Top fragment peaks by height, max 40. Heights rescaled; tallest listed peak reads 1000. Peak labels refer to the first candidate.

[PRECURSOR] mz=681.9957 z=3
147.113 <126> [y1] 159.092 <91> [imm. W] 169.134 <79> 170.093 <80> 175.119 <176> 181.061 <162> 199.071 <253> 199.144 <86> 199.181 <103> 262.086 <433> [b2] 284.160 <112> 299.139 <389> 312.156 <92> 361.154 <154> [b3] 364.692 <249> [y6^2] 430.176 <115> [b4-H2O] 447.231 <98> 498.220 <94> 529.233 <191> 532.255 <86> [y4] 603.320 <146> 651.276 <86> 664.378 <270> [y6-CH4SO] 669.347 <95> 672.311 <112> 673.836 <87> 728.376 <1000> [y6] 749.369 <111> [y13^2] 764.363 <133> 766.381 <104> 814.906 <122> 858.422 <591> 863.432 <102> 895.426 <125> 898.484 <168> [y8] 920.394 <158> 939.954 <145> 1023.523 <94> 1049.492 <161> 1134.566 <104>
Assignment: NM[+15.9949]VSVWNNGQGIPVTM[+15.9949]HK (0.90)
PTMs: oxidation on M2 and oxidation on M16
Elemental formula: C87H138N26O27S2
Precursor mass error: -0.7 ppm
Backbone bonds with an ion: 7 of 17
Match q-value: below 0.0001
Organism: Drosophila melanogaster
Measured neutral mass: 2042.965 Da
Residues whose order the peaks leave open: N1-M2, S4-V5, W6-Q10, G11-I12, P13-V14, T15-H17

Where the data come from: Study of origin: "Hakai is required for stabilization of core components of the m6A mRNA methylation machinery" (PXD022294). The sample is from Drosophila melanogaster. Recorded for this sample: strain: S2R+; material: cells; genotype: control knockdown (lacZ dsRNA). Digestion: trypsin. Acquisition: HCD on Q Exactive Plus.